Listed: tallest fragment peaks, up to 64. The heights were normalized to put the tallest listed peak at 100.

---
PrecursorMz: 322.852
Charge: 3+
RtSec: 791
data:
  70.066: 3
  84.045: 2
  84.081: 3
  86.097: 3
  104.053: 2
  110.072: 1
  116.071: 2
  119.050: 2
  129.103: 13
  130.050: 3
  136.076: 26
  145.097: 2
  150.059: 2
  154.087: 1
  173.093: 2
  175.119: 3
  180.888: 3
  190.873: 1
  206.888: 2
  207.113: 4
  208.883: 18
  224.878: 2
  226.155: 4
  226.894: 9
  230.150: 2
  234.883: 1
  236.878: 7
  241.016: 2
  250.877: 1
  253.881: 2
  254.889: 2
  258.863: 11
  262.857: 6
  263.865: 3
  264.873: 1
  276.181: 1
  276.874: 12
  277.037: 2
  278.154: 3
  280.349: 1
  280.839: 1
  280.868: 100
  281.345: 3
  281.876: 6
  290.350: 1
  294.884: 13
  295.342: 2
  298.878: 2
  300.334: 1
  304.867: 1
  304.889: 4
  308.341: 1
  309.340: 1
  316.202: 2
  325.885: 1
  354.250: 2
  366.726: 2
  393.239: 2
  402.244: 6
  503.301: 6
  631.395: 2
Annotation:
mz,ion
150.059,y1
278.154,y2
503.301,y4
631.395,y5
316.202,y5++
366.726,y6++
402.244,y7++
393.239,y7-H2O++
207.113,a2
70.066,imm(P)
84.081,imm(K-NH3)
104.053,imm(M)
136.076,imm(Y)
Proposed sequence: YATKPKKM
How sure: firm
PTMs: none
Molecular formula: C44H75N11O11S
Source protein: Protein TALPID3 (KIAA0586, Q9BVV6)
Protein's organism: Homo sapiens
Measured neutral mass: 965.534 Da
Residues whose order the peaks leave open: P5-K6

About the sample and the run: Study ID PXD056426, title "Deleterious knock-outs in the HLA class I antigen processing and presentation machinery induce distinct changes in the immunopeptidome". Taxonomy: Homo sapiens. Recorded for this sample: strain: HAP1; material: cultured cells; extract: HLA class I immunopeptides (W6/32 immunoprecipitation). No protease was added before measurement. Acquisition details: instrument Q Exactive HF, fragmentation HCD.